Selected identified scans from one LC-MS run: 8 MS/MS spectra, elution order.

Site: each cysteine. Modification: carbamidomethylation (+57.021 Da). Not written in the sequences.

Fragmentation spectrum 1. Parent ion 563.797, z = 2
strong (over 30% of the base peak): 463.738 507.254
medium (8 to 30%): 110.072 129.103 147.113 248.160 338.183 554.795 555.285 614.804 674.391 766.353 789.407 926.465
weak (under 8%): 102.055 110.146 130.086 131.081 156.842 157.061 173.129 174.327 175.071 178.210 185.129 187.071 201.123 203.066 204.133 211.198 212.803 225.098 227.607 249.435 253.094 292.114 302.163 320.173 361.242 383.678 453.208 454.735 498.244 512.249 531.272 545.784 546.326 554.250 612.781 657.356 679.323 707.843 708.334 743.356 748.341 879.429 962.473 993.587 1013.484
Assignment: LSHDQGQLTK - confident
Elemental formula: C47H79N15O17
Theoretical neutral mass: 1125.5778 Da
Share of listed intensity explained: 80%
Observed mass: 1125.579 Da
Peak assignments: immonium H = 110.072 | y1-H2O = 129.103 | y1-NH3 = 130.086 | y1 = 147.113 | a2 = 173.129 | b2 = 201.123 | int. SH = 225.098 | y2 = 248.160 | int. HD = 253.094 | b3-H2O = 320.173 | b3 = 338.183 | y3 = 361.242 | b7^2+ = 383.678 | b4 = 453.208 | y8-H2O^2+ = 454.735 | y8^2+ = 463.738 | y9-H2O^2+ = 498.244 | y9^2+ = 507.254 | y5 = 546.326 | prec-H2O^2+ = 554.795 | prec-NH3^2+ = 555.285 | y6-NH3 = 657.356 | y6 = 674.391 | b7-H2O = 748.341 | b7 = 766.353 | y7 = 789.407 | b8 = 879.429 | y8 = 926.465 | b9-H2O = 962.473 | y9 = 1013.484

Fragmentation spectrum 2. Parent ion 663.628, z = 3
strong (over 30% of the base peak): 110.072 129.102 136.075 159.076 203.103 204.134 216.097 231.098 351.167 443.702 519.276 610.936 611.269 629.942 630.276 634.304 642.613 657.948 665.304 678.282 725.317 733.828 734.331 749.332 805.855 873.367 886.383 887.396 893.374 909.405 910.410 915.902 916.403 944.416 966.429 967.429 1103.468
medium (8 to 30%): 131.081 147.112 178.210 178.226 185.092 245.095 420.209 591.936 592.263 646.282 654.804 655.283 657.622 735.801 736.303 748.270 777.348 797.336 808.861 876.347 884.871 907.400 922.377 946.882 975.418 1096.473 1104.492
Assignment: TGGYGSHSEVQHN[+0.9840]DVSEGK - confident
Elemental formula: C81H121N25O34
Theoretical neutral mass: 1987.8508 Da
Share of listed intensity explained: 69%
Observed mass: 1987.862 Da
Peak assignments: immonium H = 110.072 | y1-H2O = 129.102 | a2 = 131.081 | immonium Y = 136.075 | y1 = 147.112 | b2 = 159.076 | y2 = 204.134 | b3 = 216.097 | y4 = 420.209 | y8^2+ = 443.702 | y5 = 519.276 | y17^3+ = 610.936 | y17^3+ 13C = 611.269 | y18^3+ = 629.942 | y6 = 634.304 | prec-H2O^3+ = 657.622 | prec-NH3^3+ = 657.948 | y12^2+ = 665.304 | b13^2+ = 678.282 | y13-NH3^2+ = 725.317 | y13^2+ = 733.828 | y13^2+ 13C = 734.331 | b14^2+ = 735.801 | b14^2+ 13C = 736.303 | y7 = 749.332 | y14^2+ = 777.348 | y15-NH3^2+ = 797.336 | y15^2+ = 805.855 | b9 = 876.347 | b17-NH3^2+ = 884.871 | y8 = 886.383 | y16^2+ = 887.396 | b17^2+ = 893.374 | y17-NH3^2+ = 907.400 | y17^2+ = 915.902 | y17^2+ 13C = 916.403 | y18^2+ = 944.416 | b10 = 975.418 | y10-NH3 = 1096.473 | b11 = 1103.468

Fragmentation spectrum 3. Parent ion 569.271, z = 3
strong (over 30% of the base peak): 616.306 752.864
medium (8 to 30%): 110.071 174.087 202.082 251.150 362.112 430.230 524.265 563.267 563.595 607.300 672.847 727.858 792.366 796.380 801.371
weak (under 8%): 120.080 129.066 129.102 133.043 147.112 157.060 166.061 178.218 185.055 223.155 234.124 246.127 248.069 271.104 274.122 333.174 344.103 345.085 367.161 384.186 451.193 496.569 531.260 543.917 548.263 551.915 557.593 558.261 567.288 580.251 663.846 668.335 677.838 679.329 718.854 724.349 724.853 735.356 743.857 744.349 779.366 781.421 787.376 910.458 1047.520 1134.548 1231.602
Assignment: NSCLPSHELTHPGEK - confident
Elemental formula: C71H112N22O25S
Theoretical neutral mass: 1704.7890 Da
Share of listed intensity explained: 72%
Observed mass: 1704.791 Da
Peak assignments: immonium H = 110.071 | y1-H2O = 129.102 | immonium C(cam) = 133.043 | y1 = 147.112 | a2 = 174.087 | b2-NH3 = 185.055 | b2 = 202.082 | int. CL-CO = 246.127 | int. SC = 248.069 | int. CL = 274.122 | y3 = 333.174 | b3-H2O = 344.103 | b3-NH3 = 345.085 | b3 = 362.112 | y4 = 430.230 | int. PSHE = 451.193 | y9^2+ = 524.265 | y14^3+ = 531.260 | prec-H2O^3+ = 563.267 | prec-NH3^3+ = 563.595 | y5 = 567.288 | y11-H2O^2+ = 607.300 | y11^2+ = 616.306 | y12-H2O^2+ = 663.846 | y6 = 668.335 | y12^2+ = 672.847 | y13-H2O^2+ = 743.857 | y13-NH3^2+ = 744.349 | y13^2+ = 752.864 | y7 = 781.421 | y14-H2O^2+ = 787.376 | y14^2+ = 796.380 | y8 = 910.458 | y9 = 1047.520 | y10 = 1134.548 | y11 = 1231.602

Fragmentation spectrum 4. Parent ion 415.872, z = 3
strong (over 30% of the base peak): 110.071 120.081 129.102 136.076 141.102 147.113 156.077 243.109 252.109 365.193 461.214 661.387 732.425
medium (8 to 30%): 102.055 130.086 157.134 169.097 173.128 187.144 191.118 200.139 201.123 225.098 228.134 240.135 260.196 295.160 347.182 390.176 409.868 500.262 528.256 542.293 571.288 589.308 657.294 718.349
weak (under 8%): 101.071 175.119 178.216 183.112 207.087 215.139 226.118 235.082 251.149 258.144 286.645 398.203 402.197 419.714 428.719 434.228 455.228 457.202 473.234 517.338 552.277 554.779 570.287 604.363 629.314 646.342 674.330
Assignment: HNIYEKAFSH - confident
Elemental formula: C57H80N16O16
Theoretical neutral mass: 1244.5938 Da
Share of listed intensity explained: 52%
Observed mass: 1244.594 Da
Peak assignments: immonium E = 102.055 | immonium H = 110.071 | immonium F = 120.081 | immonium Y = 136.076 | y1 = 156.077 | int. KA = 200.139 | y2-H2O = 225.098 | int. NI = 228.134 | b2-NH3 = 235.082 | int. EK-H2O = 240.135 | y2 = 243.109 | b2 = 252.109 | int. EK = 258.144 | y5-NH3^2+ = 286.645 | y5^2+ = 295.160 | b3-H2O = 347.182 | b3 = 365.193 | y3 = 390.176 | prec-H2O^3+ = 409.868 | b7-H2O^2+ = 419.714 | b7^2+ = 428.719 | y4 = 461.214 | a4 = 500.262 | b4 = 528.256 | y9^2+ = 554.779 | y5 = 589.308 | b5 = 657.294 | y6 = 718.349

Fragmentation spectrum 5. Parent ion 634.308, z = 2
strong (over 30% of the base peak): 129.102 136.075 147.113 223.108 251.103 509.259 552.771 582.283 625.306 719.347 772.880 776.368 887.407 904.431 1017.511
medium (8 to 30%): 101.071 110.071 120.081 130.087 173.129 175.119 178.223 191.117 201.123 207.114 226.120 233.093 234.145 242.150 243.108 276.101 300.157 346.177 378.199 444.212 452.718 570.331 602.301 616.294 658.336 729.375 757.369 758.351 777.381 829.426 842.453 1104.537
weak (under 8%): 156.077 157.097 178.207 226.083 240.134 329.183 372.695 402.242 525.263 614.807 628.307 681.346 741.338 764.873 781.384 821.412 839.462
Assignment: YSLQGHGFGSSK - confident
Elemental formula: C56H82N16O18
Theoretical neutral mass: 1266.5993 Da
Share of listed intensity explained: 73%
Observed mass: 1266.601 Da
Peak assignments: immonium Q = 101.071 | immonium H = 110.071 | immonium F = 120.081 | y1-H2O = 129.102 | y1-NH3 = 130.087 | immonium Y = 136.075 | y1 = 147.113 | int. SL-CO = 173.129 | int. SL = 201.123 | a2 = 223.108 | b2-H2O = 233.093 | y2 = 234.145 | int. LQ = 242.150 | b2 = 251.103 | int. SLQ = 329.183 | b3-H2O = 346.177 | y4 = 378.199 | y9^2+ = 452.718 | y10^2+ = 509.259 | y5 = 525.263 | y11^2+ = 552.771 | y6 = 582.283 | prec-H2O^2+ = 625.306 | y7 = 719.347 | y8-H2O = 758.351 | y8 = 776.368 | y8 13C = 777.381 | y9-NH3 = 887.407 | y9 = 904.431 | y10 = 1017.511 | y11 = 1104.537

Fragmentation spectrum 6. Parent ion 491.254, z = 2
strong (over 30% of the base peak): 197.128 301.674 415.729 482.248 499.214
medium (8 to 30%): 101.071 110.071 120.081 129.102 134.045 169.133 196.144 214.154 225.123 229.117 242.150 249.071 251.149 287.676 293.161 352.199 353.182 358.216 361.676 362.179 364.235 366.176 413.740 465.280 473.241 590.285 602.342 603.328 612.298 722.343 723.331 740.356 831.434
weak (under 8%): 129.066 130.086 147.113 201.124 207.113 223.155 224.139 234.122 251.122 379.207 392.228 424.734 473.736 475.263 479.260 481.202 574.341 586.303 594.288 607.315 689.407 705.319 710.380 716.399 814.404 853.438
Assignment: QLQIHLDD - confident
Elemental formula: C42H68N12O15
Theoretical neutral mass: 980.4927 Da
Share of listed intensity explained: 72%
Observed mass: 980.493 Da
Peak assignments: a1 = 101.071 | immonium H = 110.071 | y1 = 134.045 | int. LD-CO = 201.124 | a2 = 214.154 | int. IH-CO = 223.155 | b2-H2O = 224.139 | b2-NH3 = 225.123 | int. LD = 229.117 | b2 = 242.150 | y2 = 249.071 | int. IH = 251.149 | b5-H2O^2+ = 301.674 | b3-H2O = 352.199 | b3-NH3 = 353.182 | b6-H2O^2+ = 358.216 | y6-H2O^2+ = 361.676 | int. IHL = 364.235 | int. HLD = 366.176 | int. QIH = 379.207 | b7-H2O^2+ = 415.729 | b7^2+ = 424.734 | b4-H2O = 465.280 | int. IHLD = 479.260 | y4-H2O = 481.202 | prec-H2O^2+ = 482.248 | y4 = 499.214 | y5-H2O = 594.288 | b5-H2O = 602.342 | b5-NH3 = 603.328 | y5 = 612.298 | y6-H2O = 722.343 | y6-NH3 = 723.331 | y6 = 740.356 | b7-NH3 = 831.434 | y7 = 853.438

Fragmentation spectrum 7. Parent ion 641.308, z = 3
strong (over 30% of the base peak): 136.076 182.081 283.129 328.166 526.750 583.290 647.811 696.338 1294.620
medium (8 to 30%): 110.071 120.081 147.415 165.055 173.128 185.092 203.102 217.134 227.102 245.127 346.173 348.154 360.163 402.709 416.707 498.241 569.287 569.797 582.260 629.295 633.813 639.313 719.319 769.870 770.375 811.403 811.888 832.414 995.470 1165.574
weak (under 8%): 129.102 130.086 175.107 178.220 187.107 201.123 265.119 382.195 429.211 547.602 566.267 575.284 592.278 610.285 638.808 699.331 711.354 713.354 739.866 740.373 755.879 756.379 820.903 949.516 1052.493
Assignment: GTSHQAHLYGLEPFTTY - confident
Elemental formula: C88H124N22O27
Theoretical neutral mass: 1920.9006 Da
Share of listed intensity explained: 77%
Observed mass: 1920.902 Da
Peak assignments: immonium H = 110.071 | immonium F = 120.081 | immonium Y = 136.076 | int. TT-CO = 175.107 | y1 = 182.081 | int. TT-H2O = 185.092 | int. TT = 203.102 | int. PF-CO = 217.134 | int. EP = 227.102 | int. PF = 245.127 | y2-H2O = 265.119 | y2 = 283.129 | int. PFT-H2O = 328.166 | int. PFT = 346.173 | b7^2+ = 360.163 | b8^2+ = 416.707 | b9^2+ = 498.241 | b10^2+ = 526.750 | b6 = 582.260 | b11^2+ = 583.290 | y5-H2O = 610.285 | b12-H2O^2+ = 638.808 | b12^2+ = 647.811 | b13^2+ = 696.338 | b7 = 719.319 | b14^2+ = 769.870 | y13^2+ = 770.375 | b15-H2O^2+ = 811.403 | b15-NH3^2+ = 811.888 | b8 = 832.414 | b9 = 995.470 | b10 = 1052.493 | b11 = 1165.574 | b12 = 1294.620

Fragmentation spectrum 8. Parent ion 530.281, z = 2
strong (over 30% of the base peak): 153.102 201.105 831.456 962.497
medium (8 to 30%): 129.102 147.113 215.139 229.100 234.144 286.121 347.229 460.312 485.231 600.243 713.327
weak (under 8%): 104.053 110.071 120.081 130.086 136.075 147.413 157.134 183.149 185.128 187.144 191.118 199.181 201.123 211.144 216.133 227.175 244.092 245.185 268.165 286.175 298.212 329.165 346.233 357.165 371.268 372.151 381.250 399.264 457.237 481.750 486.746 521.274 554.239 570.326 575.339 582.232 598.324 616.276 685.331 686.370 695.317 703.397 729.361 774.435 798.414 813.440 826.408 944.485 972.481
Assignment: PMGAQDLISK - confident
Elemental formula: C45H78N12O15S
Theoretical neutral mass: 1058.5430 Da
Share of listed intensity explained: 73%
Observed mass: 1058.547 Da
Peak assignments: immonium M = 104.053 | y1-H2O = 129.102 | y1-NH3 = 130.086 | y1 = 147.113 | int. LI-CO = 199.181 | a2 = 201.105 | int. IS = 201.123 | y2-H2O = 216.133 | int. LI = 227.175 | b2 = 229.100 | y2 = 234.144 | int. QD = 244.092 | b3 = 286.121 | y3 = 347.229 | int. GAQD = 372.151 | y4 = 460.312 | y9^2+ = 481.750 | prec-H2O^2+ = 521.274 | y5 = 575.339 | b6-H2O = 582.232 | b6 = 600.243 | a7 = 685.331 | y6-NH3 = 686.370 | b7-H2O = 695.317 | y6 = 703.397 | b7 = 713.327 | y7 = 774.435 | a8 = 798.414 | y8-H2O = 813.440 | b8 = 826.408 | y8 = 831.456 | y9-H2O = 944.485 | y9 = 962.497

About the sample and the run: Sample details: run type: standard; material: synthetic tryptic peptide pool. Acquisition: HCD on Orbitrap Fusion ETD. Sample: chemically synthesised peptides.